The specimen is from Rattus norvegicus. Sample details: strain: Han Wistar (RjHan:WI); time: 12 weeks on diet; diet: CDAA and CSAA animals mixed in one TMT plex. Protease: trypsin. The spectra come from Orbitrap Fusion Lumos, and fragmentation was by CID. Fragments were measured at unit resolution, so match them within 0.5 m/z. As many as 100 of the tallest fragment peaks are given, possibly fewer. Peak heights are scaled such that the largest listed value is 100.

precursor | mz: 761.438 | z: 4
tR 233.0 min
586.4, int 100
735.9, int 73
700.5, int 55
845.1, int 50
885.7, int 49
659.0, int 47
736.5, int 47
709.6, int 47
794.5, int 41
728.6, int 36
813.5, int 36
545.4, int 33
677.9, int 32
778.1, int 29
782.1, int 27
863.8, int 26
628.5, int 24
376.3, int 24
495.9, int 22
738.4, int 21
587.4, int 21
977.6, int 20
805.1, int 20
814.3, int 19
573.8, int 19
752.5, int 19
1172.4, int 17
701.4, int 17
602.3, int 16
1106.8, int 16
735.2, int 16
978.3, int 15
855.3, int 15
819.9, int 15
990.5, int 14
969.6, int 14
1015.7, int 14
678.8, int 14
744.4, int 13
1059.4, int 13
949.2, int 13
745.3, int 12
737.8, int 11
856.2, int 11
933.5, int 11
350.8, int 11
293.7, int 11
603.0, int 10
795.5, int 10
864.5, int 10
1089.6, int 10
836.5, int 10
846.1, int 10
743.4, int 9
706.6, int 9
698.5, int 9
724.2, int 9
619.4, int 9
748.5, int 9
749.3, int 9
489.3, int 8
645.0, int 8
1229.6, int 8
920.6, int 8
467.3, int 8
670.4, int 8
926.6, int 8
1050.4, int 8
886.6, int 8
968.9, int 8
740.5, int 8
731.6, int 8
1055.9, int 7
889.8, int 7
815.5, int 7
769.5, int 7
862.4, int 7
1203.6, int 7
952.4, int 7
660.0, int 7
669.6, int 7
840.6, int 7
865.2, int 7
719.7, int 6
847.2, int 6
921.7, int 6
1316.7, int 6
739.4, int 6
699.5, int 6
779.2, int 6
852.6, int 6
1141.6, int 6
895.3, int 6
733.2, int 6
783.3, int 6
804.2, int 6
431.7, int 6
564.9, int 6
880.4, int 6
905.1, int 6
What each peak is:
376.3: y1
489.3: y2
586.4: y3
293.7: y3^2
700.5: y4
350.8: y4^2
813.5: y5
926.6: y6
1141.6: y8
628.5: y9^2
677.9: y10^2
728.6: y11^2
778.1: y12^2
920.6: y15^2
949.2: y16^2
977.6: y17^2
748.5: b6
862.4: b8
933.5: b9
990.5: b10
1089.6: b11
545.4: b11^2
1203.6: b13
1316.7: b14
659.0: b14^2
709.6: b15^2
794.5: b17^2
845.1: b18^2
1015.7: b21^2
1059.4: b22^2
1172.4: b24^2
735.9: b16-H2O^2
885.7: b19-H2O^2
1106.8: b23-H2O^2
587.4: y3 iso1
701.4: y4 iso1
814.3: y5 iso1
Shortlist:
1. [+229.1629]-GSLGGFGGAGVGGITAVTVNQSLLNPLK[+229.1629] (confidence 0.99)
Elemental formula: C130[13C]8H230N34[15N]2O40
Share of listed intensity explained: 58%
Bonds covered: 21 of 27
Source protein: Keratin, type II cytoskeletal 8 (Krt8, Q10758)
Taxon: Rattus norvegicus
Measured neutral mass: 3041.723 Da
Residues the ladder does not order: G1-F6